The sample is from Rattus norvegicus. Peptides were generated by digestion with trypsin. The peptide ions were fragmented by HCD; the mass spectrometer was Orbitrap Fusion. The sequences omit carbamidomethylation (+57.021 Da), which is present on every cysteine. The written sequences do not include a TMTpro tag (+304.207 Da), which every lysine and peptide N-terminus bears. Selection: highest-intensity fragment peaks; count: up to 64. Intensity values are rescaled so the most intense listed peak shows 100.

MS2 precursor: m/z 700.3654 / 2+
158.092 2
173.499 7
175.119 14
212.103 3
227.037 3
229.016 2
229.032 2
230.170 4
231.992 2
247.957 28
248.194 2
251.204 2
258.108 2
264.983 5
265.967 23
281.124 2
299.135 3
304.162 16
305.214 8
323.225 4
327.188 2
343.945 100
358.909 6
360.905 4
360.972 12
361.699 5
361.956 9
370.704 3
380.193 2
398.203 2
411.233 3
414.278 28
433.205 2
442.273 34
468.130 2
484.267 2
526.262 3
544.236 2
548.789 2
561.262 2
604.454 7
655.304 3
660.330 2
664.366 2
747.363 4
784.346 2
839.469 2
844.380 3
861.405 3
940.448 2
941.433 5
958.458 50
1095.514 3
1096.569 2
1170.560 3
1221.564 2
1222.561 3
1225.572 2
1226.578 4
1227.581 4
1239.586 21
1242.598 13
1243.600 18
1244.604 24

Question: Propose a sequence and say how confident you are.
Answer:
- HPNSVQEER 99%

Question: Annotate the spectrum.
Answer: 158.092: y1-17; 175.119: y1; 281.124: PNS-18 internal; 299.135: PNS internal; 304.162: y2; 305.214: tag ion; 361.699: b4-18^2; 370.704: b4^2; 398.203: PNSV internal; 411.233: b5-18^2; 414.278: a1; 433.205: y3; 442.273: b1; 484.267: b6^2; 526.262: PNSVQ internal; 544.236: y4-17; 548.789: b7^2; 561.262: y4; 655.304: PNSVQE internal; 660.330: y5; 747.363: y6; 839.469: b5; 844.380: y7-17; 861.405: y7; 940.448: y8-18; 941.433: y8-17; 958.458: y8; 1096.569: b7

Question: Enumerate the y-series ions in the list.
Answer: y1, y2, y3, y4, y5, y6, y7 and y8.

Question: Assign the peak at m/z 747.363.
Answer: For m/z 747.363, the assignment is y6: the last 6 residues (SVQEER), charge 1+.

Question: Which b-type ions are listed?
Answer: b1, b4, b5, b6 and b7.

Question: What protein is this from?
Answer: Nitric oxide synthase 1 (Nos1, P29476), residues 830 to 838; it is shared, with other genes numbering 1.